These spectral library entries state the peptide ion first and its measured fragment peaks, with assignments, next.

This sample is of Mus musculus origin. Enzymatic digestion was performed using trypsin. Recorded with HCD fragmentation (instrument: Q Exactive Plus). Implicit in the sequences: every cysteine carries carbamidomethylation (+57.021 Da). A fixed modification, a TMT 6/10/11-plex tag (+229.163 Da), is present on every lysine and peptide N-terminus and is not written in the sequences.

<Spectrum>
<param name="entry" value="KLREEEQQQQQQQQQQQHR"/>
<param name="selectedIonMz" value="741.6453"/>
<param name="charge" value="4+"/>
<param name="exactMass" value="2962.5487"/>
<mz_values>101.071 110.072 146.092 175.119 239.115 240.098 257.124 274.188 299.061 312.178 368.157 385.182 440.237 491.293 500.625 506.300 533.978 543.311 548.987 557.856 568.295 577.003 580.323 585.997 591.670 622.373 623.007 623.349 628.683 634.365 634.689 660.326 665.693 671.370 677.043 686.403 692.322 693.891 696.353 702.676 708.371 708.691 714.058 728.873 733.131 733.377 736.435 737.389 737.640 750.432 800.463 807.383 814.461 824.412 864.498 878.492 935.447 936.464 942.523 952.469 1006.550 1063.500 1080.531 1208.589</mz_values>
<intensity_values>9649 2137 1592 7186 1730 4126 3622 3336 1962 4883 2078 1502 3909 1907 2966 2573 2997 6986 4707 1391 4795 1634 2120 7575 2826 2207 2224 1832 6150 1742 1469 2295 1783 3719 1388 4293 3148 1464 5468 1418 2742 1849 1556 1512 3284 3919 3407 6610 8173 9758 2960 1975 10000 6965 1779 7642 2694 1718 5067 5849 3018 1914 4298 1855</intensity_values>
<ion>"imm Q" "imm H" "" "y1" "" "" "internal-QQ" "" "" "y2" "" "internal-QQQ" "y3" "" "b8(3+)" "" "" "b9(3+)" "" "b5(2+)" "y4" "" "" "b10(3+)" "" "b6(2+)" "" "" "b11(3+)" "" "" "" "" "b12(3+)" "" "b7(2+)" "" "" "y5" "" "" "" "b13(3+)" "" "" "" "" "prec-17(4+)" "prec-17(4+) 13C" "b8(2+)" "" "y6-17" "b9(2+)" "y6" "" "b10(2+)" "y7-17" "" "b11(2+)" "y7" "b12(2+)" "y8-17" "y8" "y9"</ion>
</Spectrum>
Match probability: 99%